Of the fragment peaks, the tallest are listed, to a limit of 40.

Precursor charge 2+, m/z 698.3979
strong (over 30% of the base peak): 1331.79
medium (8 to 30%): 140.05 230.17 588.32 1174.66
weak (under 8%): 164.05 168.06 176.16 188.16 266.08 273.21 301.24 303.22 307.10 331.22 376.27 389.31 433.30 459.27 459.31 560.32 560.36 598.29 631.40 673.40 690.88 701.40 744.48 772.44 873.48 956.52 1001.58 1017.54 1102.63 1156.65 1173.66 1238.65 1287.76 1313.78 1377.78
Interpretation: (tmt)-TQEIATM(ox)K(tmt)
Confidence: 90%
PTMs: a TMT 6/10/11-plex tag on the N-terminus, oxidation on M7 and a TMT 6/10/11-plex tag on K8
Elemental formula: C54[13C]8H108N12[15N]2O19S
Precursor mass error: -2.3 ppm
Intensity explained: 32%
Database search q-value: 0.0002
Source protein: Uncharacterized protein (NEMVEDRAFT_v1g134994, A7SW91)
Residues: 80-87
Observed mass: 1394.781 Da
Residues the ladder does not order: none
What each peak is: 230.17 [whole tag], 588.32 [b3], 673.40 [a4], 631.40 [y4-64], 772.44 [b5], 701.40 [b4], 331.22 [b1], 376.27 [y1], 459.31 [y2-64], 560.36 [y3-64], 744.48 [y5-64], 459.27 [b2], 873.48 [b6], 1001.58 [y7-64], 560.32 [a3], 303.22 [a1], 956.52 [b7-64]

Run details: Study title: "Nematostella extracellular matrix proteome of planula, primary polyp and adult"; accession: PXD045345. Sample organism: Nematostella vectensis. Experimental condition: material: decellularized mesoglea (extracellular matrix). Enzyme: trypsin. Data were collected on Q Exactive.